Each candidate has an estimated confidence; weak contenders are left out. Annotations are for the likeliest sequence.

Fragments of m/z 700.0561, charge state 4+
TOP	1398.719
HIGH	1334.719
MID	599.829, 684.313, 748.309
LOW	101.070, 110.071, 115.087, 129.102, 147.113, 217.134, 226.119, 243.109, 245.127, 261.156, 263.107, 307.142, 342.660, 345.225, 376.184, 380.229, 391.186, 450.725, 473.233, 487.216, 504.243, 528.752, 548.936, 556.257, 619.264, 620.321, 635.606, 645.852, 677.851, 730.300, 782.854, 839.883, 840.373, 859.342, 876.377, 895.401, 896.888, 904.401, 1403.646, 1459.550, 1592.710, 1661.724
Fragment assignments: immonium Q at 101.070, immonium H at 110.071, y1-18 at 129.102, y1 at 147.113, internal GAP at 226.119, b4(2+) at 243.109, y2 at 261.156, b6(2+) at 307.142, b7(2+) at 342.660, y3 at 376.184, b8(2+) at 391.186, y4-17 at 487.216, y4 at 504.243, b10(2+) at 528.752, b5 at 556.257, y5 at 619.264, b7 at 684.313, y6-18 at 730.300, y6 at 748.309, b16(2+) at 840.373, y7-17 at 859.342, y7 at 876.377, b17-18(2+) at 895.401, b17(2+) at 904.401, b15 at 1592.710, b16-18 at 1661.724
Hits:
1. LM(+15.99)SHAGAPFQC(+57.02)PHAASQNQEDQDNK	0.99
PTMs: oxidation on M2 and carbamidomethylation on C11; Calculated monoisotopic mass: 2796.1980 Da; Precursor error: -1.0 ppm; Explained intensity: 36%; Cleavages seen: 16 of 24; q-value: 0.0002; Species: Drosophila melanogaster; Neutral mass: 2796.195 Da; Order not shown by the fragments: L1-H4, F9-Q10, C11-A15

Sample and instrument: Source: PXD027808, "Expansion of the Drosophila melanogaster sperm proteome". Organism: Drosophila melanogaster. Digestion: trypsin. Measured on Q Exactive.